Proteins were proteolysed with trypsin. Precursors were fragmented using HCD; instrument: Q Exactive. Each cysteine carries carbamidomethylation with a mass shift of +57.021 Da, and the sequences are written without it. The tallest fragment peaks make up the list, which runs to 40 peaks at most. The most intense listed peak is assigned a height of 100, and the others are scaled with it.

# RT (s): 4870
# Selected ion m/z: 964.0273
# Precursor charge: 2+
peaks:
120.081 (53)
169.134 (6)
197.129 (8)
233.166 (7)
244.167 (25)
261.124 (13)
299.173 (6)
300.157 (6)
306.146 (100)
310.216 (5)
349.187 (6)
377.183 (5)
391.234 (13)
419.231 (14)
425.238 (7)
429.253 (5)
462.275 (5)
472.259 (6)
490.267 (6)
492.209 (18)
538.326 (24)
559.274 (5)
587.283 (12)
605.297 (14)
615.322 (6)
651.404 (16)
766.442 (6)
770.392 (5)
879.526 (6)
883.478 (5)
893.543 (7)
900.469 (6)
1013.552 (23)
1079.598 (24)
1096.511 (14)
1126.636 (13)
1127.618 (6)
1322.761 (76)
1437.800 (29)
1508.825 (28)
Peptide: TGFIADPVILDLIEADPK 99%
Modified residues: none
Theoretical neutral mass: 1926.0350 Da
Mass error: +2.6 ppm
Bond coverage: 9 of 17
Fragment annotation:
- 120.081: imm. F
- 169.134: internal-PV-CO
- 197.129: internal-PV
- 244.167: y2
- 300.157: internal-IAD
- 306.146: b3
- 310.216: internal-PVI
- 391.234: a4
- 419.231: b4
- 425.238: internal-DPVI
- 462.275: a5
- 472.259: b5-H2O
- 490.267: b5
- 538.326: internal-PVILD
- 559.274: y5
- 587.283: b6-H2O
- 605.297: b6
- 900.469: y8
- 1013.552: y9
- 1126.636: y10
- 1322.761: y12
- 1437.800: y13
- 1508.825: y14